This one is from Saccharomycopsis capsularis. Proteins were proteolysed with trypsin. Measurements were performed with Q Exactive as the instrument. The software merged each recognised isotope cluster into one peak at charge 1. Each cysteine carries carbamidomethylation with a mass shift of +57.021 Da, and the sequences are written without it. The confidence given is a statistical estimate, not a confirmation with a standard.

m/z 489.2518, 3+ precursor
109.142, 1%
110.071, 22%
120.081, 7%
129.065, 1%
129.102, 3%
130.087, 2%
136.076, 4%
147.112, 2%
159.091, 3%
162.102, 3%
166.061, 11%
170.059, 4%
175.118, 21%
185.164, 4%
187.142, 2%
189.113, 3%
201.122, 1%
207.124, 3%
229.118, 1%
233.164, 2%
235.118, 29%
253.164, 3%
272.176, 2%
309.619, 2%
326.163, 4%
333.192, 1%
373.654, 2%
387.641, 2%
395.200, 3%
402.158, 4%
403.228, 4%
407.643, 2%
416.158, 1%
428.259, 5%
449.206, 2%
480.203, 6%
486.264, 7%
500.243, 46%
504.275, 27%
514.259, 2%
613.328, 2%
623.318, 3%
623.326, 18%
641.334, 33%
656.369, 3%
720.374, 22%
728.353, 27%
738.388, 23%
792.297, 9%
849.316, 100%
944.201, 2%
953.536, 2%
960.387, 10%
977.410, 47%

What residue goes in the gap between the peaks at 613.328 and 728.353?
Observed 115.025, residue mass 115.027, matched to aspartate (D).

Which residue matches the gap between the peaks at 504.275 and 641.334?
Peak-to-peak difference 137.059; matches histidine (H), residue mass 137.059.

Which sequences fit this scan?
LDLRDDPHTLDR (0.99)

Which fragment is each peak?
imm H	110.071
y1	175.118
a2	201.122
b2	229.118
y3	403.228
y4-H2O	486.264
internal DLRD	500.243
y4	504.275
b5	613.328
y5-H2O	623.326
y5	641.334
y6-H2O	720.374
b6	728.353
y6	738.388

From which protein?
Rho family GTPase (DASC09_042400, A0AAV5QQU8, Saccharomycopsis crataegensis), residues 118 to 129.